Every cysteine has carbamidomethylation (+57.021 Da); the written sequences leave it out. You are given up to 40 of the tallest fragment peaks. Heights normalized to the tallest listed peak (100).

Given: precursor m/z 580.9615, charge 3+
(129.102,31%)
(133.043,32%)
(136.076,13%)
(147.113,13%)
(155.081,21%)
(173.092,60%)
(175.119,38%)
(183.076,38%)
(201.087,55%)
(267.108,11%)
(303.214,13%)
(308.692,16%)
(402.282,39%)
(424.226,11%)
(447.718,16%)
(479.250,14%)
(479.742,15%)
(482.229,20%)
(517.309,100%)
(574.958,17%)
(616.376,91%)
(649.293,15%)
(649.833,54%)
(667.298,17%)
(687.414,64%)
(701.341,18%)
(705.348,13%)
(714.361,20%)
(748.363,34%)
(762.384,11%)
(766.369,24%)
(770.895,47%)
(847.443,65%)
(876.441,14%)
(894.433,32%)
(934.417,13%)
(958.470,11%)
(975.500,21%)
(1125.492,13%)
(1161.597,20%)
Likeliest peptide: (+42.01)-SALEHSVQCAVDVKR
Certainty: strong, 90%
Modifications: acetylation on the N-terminus
Chemical formula: C72H121N23O25S
Theoretical neutral mass: 1739.8625 Da
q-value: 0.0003
Source protein: Catalase (Cat, P24270)
Location: 417-431
Taxon: Mus musculus
Residues the ladder does not order: S1-A2
Assignments: immonium C(cam) = 133.043; a_2 = 173.092; y_1 = 175.119; b_2-H2O = 183.076; b_2 = 201.087; internal-EH = 267.108; y_2 = 303.214; y_5 2+ = 308.692; y_3 = 402.282; y_7 2+ = 424.226; b_8 2+ = 447.718; y_8-H2O 2+ = 479.250; y_8-NH3 2+ = 479.742; y_4 = 517.309; precursor-H2O 3+ = 574.958; y_5 = 616.376; b_6-H2O = 649.293; y_11 2+ = 649.833; b_6 = 667.298; y_6 = 687.414; y_12-H2O 2+ = 705.348; y_12 2+ = 714.361; b_7-H2O = 748.363; y_13-NH3 2+ = 762.384; b_7 = 766.369; y_13 2+ = 770.895; y_7 = 847.443; b_8 = 894.433; y_8-NH3 = 958.470; y_8 = 975.500; b_10 = 1125.492; y_10 = 1161.597

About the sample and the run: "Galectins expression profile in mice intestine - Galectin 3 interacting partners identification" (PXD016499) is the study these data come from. Species: Mus musculus. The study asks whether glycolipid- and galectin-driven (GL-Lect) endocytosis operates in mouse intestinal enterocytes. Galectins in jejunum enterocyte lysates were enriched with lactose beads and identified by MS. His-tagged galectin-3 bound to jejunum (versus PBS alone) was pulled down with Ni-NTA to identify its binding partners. Protease: trypsin. Which fragmentation method? HCD.